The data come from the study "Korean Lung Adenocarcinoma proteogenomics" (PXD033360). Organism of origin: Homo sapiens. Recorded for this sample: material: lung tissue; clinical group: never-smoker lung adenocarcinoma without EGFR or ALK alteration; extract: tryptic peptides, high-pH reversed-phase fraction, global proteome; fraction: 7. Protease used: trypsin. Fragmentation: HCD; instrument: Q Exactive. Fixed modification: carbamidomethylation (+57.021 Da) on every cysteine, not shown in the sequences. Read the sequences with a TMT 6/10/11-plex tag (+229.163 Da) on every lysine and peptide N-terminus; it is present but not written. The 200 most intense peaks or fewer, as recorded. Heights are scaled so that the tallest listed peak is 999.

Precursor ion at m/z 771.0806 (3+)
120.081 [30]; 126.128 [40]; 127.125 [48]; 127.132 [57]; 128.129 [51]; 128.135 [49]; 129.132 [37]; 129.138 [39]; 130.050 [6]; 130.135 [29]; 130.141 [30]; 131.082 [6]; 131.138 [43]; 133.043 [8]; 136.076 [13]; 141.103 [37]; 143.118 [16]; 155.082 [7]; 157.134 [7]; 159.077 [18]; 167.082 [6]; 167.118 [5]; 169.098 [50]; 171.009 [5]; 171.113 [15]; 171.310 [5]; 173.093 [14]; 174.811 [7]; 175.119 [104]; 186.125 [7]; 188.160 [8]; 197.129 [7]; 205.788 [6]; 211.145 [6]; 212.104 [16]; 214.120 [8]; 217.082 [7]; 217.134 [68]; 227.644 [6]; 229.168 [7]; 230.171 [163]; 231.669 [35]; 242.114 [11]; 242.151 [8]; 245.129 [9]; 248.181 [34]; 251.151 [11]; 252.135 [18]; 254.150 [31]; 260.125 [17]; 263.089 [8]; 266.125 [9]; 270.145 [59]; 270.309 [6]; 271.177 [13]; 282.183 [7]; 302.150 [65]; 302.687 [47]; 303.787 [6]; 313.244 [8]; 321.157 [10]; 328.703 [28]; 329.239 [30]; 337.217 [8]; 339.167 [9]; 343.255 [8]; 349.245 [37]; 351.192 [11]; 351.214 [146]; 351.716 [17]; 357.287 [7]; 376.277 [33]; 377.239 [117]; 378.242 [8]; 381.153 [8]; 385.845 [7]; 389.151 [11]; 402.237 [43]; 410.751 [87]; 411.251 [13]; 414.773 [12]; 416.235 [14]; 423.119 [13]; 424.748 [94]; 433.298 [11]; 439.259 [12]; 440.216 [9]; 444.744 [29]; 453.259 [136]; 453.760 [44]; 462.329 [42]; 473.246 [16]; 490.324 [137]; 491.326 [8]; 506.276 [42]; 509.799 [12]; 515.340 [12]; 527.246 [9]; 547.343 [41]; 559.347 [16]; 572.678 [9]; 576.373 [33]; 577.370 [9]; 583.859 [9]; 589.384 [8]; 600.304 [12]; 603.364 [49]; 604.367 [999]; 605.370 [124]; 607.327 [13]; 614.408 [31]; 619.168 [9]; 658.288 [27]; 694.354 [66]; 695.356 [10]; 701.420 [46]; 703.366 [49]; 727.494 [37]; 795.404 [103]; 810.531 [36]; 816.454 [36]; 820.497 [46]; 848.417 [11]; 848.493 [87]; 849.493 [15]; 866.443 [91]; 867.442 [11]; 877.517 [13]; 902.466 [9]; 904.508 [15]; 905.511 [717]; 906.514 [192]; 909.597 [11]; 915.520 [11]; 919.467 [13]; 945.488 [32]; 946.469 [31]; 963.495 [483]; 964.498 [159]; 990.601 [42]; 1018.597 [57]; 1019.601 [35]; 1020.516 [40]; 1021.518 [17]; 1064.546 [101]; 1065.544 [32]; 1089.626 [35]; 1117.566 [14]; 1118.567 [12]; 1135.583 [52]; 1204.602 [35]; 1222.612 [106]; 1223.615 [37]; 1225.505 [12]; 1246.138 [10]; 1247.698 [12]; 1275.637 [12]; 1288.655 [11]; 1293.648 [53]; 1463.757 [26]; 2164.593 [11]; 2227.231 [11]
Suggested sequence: FINPFGLASATPATSTSMIR
Probability: 99%
Not ruled out: none
Explained intensity: 75%
Backbone bonds with an ion: 17 of 19
Protein match: Dihydropyrimidine dehydrogenase [NADP(+)] (DPYD, Q12882)
Labelled peaks:
y1+	175.119
y4+	506.276
y5+	607.327
y6+	694.354
y7+	795.404
y8+	866.443
y9+	963.495
y10+	1064.546
y11+	1135.583
y12+	1222.612
y13+	1293.648
y15+	1463.757
b1+	377.239
b2+	490.324
b3+	604.367
b4+	701.420
b5+	848.493
b6+	905.511
b7+	1018.597
b8+	1089.626
b10+	1247.698
y2-NH3+	271.177
y4-NH3++	245.129
y6-NH3++	339.167
y9-H2O+	945.488
y9-NH3+	946.469
y9-H2O++	473.246
y11-H2O+	1117.566
y12-H2O+	1204.602
y13-H2O+	1275.637
y18-H2O++	902.466
a1+	349.245
a2+	462.329
a3+	576.373
a5+	820.497
a6+	877.517
a7+	990.601
internal AS-CO	131.082
internal PA-CO	141.103
internal GL-CO	143.118
internal AT-H2O	155.082
internal AS	159.077
internal PA	169.098
internal GL	171.113
internal AT	173.093
internal NP	212.104
internal SAT-H2O	242.114
internal GLA	242.151
internal ATP-H2O	252.135
internal SAT	260.125
internal ATP	270.145
internal PFG	302.150
imm(F)	120.081
tag ion	230.171
tag reporter	126.128
tag reporter	127.125
tag reporter	127.132
tag reporter	128.129
tag reporter	128.135
tag reporter	129.132
tag reporter	129.138
tag reporter	130.135
tag reporter	130.141
tag reporter	131.138
b1+ M+1	378.242
b2+ M+1	491.326
b3+ M+1	605.370
y6+ M+1	695.356
b5+ M+1	849.493
y8+ M+1	867.442
b6+ M+1	906.514
y9+ M+1	964.498
b7+ M+1	1019.601
y10+ M+1	1065.544
y11-H2O+ M+1	1118.567
y12+ M+1	1223.615